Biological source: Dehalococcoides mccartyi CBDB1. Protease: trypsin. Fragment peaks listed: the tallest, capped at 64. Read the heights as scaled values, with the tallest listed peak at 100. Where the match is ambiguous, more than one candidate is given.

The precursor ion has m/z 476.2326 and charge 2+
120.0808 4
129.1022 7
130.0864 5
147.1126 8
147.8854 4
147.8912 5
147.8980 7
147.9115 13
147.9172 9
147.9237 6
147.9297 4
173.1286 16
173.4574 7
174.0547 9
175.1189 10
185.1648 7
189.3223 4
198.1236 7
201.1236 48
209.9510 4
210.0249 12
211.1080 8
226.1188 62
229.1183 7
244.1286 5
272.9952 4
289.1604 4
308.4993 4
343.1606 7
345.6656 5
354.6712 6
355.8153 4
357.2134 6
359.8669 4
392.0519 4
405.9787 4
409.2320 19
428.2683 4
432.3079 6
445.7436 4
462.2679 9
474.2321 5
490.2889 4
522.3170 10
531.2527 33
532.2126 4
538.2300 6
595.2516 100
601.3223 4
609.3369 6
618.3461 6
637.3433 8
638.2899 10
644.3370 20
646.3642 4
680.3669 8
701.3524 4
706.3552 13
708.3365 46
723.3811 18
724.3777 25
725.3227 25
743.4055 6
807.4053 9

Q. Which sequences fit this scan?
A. [+43.0058]-TVLGSM[+15.9949]ER - probable, 90%

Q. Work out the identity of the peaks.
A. y1+ (175.1189), b2-H2O+ (226.1188), b2+ (244.1286), y6-H2O++ (345.6656), y6++ (354.6712), b3+ (357.2134), y4-CH4SO+ (474.2321), y5-CH4SO+ (531.2527), y4+ (538.2300), y5+ (595.2516), y6-CH4SO+ (644.3370), y6+ (708.3365), y7-CH4SO+ (743.4055), y7+ (807.4053)

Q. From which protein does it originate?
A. Threonine--tRNA ligase (thrS, Q3ZXB5), residues 457 to 464.

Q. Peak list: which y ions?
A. y1, y4, y5, y6 and y7.